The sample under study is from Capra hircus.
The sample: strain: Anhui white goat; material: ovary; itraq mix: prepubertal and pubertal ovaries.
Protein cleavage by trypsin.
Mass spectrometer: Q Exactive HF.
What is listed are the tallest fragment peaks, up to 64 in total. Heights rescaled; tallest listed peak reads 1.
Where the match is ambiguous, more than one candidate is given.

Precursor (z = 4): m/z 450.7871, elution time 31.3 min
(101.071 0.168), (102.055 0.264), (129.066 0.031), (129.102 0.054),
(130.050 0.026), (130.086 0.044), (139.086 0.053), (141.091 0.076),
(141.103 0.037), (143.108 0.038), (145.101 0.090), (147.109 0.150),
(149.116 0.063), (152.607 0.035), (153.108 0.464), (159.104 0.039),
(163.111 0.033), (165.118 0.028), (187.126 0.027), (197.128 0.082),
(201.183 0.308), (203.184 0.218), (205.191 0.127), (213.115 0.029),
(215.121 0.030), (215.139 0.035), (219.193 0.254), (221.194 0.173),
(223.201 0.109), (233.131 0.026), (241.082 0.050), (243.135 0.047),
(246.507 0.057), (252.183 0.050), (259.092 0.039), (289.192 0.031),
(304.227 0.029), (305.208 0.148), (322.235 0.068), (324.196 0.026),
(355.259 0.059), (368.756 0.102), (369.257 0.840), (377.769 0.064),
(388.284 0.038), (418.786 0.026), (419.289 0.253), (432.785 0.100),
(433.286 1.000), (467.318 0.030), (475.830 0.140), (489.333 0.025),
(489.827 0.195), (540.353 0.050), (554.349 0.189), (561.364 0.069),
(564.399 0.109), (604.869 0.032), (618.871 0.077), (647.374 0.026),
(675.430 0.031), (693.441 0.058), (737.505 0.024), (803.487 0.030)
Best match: [+304.2054]-K[+304.2054]QIEELK[+304.2054]
Est. probability: 0.50
Not ruled out: [+304.2054]-K[+304.2054]QLEEIK[+304.2054] 0.50
Precursor neutral mass: 1799.119 Da
Matched peaks for the first candidate:
(101.071 0.168) <immonium Q>, (102.055 0.264) <immonium E>, (129.066 0.031) <?>, (129.102 0.054) <?>,
(130.050 0.026) <?>, (130.086 0.044) <?>, (139.086 0.053) <?>, (141.091 0.076) <?>,
(141.103 0.037) <?>, (143.108 0.038) <?>, (145.101 0.090) <?>, (147.109 0.150) <?>,
(149.116 0.063) <?>, (152.607 0.035) <?>, (153.108 0.464) <?>, (159.104 0.039) <?>,
(163.111 0.033) <?>, (165.118 0.028) <?>, (187.126 0.027) <?>, (197.128 0.082) <?>,
(201.183 0.308) <?>, (203.184 0.218) <?>, (205.191 0.127) <?>, (213.115 0.029) <?>,
(215.121 0.030) <?>, (215.139 0.035) <?>, (219.193 0.254) <?>, (221.194 0.173) <?>,
(223.201 0.109) <?>, (233.131 0.026) <?>, (241.082 0.050) <?>, (243.135 0.047) <?>,
(246.507 0.057) <?>, (252.183 0.050) <?>, (259.092 0.039) <?>, (289.192 0.031) <?>,
(304.227 0.029) <?>, (305.208 0.148) <cleaved tag>, (322.235 0.068) <?>, (324.196 0.026) <?>,
(355.259 0.059) <?>, (368.756 0.102) <?>, (369.257 0.840) <b1^2>, (377.769 0.064) <?>,
(388.284 0.038) <?>, (418.786 0.026) <?>, (419.289 0.253) <?>, (432.785 0.100) <?>,
(433.286 1.000) <b2^2>, (467.318 0.030) <?>, (475.830 0.140) <?>, (489.333 0.025) <?>,
(489.827 0.195) <b3^2>, (540.353 0.050) <?>, (554.349 0.189) <b4^2>, (561.364 0.069) <?>,
(564.399 0.109) <y2>, (604.869 0.032) <?>, (618.871 0.077) <b5^2>, (647.374 0.026) <?>,
(675.430 0.031) <y3-18>, (693.441 0.058) <y3>, (737.505 0.024) <b1>, (803.487 0.030) <?>